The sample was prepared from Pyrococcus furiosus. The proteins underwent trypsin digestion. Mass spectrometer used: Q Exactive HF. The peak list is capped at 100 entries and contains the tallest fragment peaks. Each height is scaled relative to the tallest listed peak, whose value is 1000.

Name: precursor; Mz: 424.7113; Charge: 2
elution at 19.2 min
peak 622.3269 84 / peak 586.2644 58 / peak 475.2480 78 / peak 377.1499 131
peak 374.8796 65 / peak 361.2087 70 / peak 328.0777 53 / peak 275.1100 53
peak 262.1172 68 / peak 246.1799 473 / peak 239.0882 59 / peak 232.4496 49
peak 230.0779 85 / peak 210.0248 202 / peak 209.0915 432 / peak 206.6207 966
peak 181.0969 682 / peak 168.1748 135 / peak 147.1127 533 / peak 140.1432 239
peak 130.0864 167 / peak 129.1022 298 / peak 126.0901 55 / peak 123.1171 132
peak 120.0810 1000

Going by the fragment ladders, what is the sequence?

The precursor has m/z 424.7113 and charge 2+, which gives a neutral mass of 847.408 Da.

y series, reading in from the C-terminus, initial value water plus a proton (19.018):
y1 147.1127: +128.0949 = K
y2 246.1799: +99.0672 = V
y3 361.2087: +115.0288 = D
y4 475.2480: +114.0393 = N
y5 622.3269: +147.0789 = F
Step from the final y ion to the whole peptide (MH+): 226.09 = a gap, perhaps E + P

These singly charged ions give only part of the sequence: [226.09]FNDVK.

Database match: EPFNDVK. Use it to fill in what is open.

226.09: EP, 226.095 by calculation
Its calculated mass is 847.408 Da, and the precursor gives 847.408.

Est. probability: 99%
Fragment matches:
120.0810: immonium F
129.1022: y1-H2O
130.0864: y1-NH3
147.1127: y1
209.0915: b2-H2O
230.0779: int(ND)
246.1799: y2
262.1172: int(FN)
361.2087: y3
475.2480: y4
622.3269: y5